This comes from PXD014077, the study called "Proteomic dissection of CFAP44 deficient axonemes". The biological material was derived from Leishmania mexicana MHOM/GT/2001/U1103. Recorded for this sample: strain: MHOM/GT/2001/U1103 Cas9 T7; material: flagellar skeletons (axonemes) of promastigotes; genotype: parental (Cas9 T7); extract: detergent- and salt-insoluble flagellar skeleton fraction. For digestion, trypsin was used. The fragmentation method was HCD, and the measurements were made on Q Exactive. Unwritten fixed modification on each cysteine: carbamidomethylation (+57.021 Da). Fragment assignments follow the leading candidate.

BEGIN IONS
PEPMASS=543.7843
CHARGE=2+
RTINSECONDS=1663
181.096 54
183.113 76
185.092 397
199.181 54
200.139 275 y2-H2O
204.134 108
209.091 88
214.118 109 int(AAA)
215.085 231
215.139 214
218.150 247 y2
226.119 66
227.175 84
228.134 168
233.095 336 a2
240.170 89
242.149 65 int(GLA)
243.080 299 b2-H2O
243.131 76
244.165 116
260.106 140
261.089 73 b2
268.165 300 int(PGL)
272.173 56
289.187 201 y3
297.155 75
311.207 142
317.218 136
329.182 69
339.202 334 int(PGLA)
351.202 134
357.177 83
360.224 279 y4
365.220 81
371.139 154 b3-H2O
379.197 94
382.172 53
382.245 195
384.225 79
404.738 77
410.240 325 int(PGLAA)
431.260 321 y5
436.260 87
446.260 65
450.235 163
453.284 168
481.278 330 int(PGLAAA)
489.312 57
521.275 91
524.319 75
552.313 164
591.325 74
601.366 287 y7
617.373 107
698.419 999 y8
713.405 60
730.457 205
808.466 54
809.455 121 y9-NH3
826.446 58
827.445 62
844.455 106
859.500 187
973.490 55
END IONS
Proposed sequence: EMQPGLAAAAK - 99%
Calculated monoisotopic mass: 1085.5539 Da
Explained intensity: 50%
Bonds covered: 7 of 10
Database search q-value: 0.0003
Protein match: Dynein heavy chain (LMXM_14_1060, E9APV2)
Species: Leishmania mexicana
Order not fixed by the main ion series: E1-M2, G5-L6, A10-K11
Probably co-isolated: NLELQVSRK/2 at m/z 543.82, with 228.134 is b2; 357.177 is b3; 489.312 is y4; 617.373 is y5; 730.457 is y6; 859.500 is y7